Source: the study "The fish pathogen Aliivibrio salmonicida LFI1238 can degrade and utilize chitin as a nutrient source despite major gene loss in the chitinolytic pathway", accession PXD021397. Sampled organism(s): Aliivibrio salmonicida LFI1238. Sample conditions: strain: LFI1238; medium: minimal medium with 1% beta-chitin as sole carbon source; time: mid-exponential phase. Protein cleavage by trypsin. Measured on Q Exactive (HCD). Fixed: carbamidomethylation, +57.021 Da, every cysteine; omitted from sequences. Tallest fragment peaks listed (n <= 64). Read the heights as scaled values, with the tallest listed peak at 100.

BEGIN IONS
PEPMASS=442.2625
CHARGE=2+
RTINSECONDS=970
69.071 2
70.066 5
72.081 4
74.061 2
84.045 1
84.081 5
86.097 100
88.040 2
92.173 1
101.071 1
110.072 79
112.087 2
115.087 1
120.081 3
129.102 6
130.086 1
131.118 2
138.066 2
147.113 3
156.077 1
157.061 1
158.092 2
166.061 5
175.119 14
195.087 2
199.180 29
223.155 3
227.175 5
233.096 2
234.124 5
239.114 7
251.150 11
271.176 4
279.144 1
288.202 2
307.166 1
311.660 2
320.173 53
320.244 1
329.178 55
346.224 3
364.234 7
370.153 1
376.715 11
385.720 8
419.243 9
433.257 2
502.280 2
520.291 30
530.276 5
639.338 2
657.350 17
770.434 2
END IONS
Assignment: ILHTMIR
Confidence: 99%
Theoretical neutral mass: 882.5109 Da
Precursor mass error: -0.6 ppm
Intensity explained: 88%
Cleavages seen: 6 of 6
Taxon: Aliivibrio salmonicida
Precursor neutral mass: 882.510 Da
Interpreted peaks: 175.119 is y1; 288.202 is y2; 419.243 is y3; 520.291 is y4; 657.350 is y5; 329.178 is y5²⁺; 770.434 is y6; 385.720 is y6²⁺; 227.175 is b2; 364.234 is b3; 158.092 is y1-NH3; 271.176 is y2-NH3; 502.280 is y4-H2O; 639.338 is y5-H2O; 320.173 is y5-H2O²⁺; 376.715 is y6-H2O²⁺; 346.224 is b3-H2O; 199.180 is a2; 433.257 is parent-H2O²⁺; 223.155 is internal LH-CO; 233.096 is internal TM; 239.114 is internal HT; 251.150 is internal LH; 370.153 is internal HTM; 74.061 is imm T; 86.097 is imm L/I; 110.072 is imm H; 112.087 is imm R-NH3